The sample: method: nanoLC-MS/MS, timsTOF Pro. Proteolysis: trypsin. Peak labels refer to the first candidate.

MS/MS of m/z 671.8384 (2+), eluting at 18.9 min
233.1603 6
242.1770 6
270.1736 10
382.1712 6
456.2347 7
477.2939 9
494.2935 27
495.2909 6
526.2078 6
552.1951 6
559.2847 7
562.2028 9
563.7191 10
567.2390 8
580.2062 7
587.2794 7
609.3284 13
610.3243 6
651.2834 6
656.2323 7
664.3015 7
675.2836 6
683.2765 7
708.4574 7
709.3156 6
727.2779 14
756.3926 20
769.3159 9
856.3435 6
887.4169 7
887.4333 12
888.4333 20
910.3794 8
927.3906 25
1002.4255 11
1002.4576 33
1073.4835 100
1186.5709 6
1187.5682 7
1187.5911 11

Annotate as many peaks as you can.
b4: 456.23
y4: 494.29
a5: 559.28
b5: 587.28
y5: 609.33
y6: 756.39
y7: 887.43
y8: 1002.46
y9: 1073.48
y10: 1186.57
y10 isotope: 1187.57

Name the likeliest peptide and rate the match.
(cam)-VLADMFDFLSK
Posterior probability: 0.85

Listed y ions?
y4, y5, y6, y7, y8, y9 and y10.

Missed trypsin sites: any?
None were missed.

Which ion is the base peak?
m/z 1073.4835, ion y9, the last 9 residues (ADMFDFLSK), charge 1+.

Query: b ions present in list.
b4 and b5.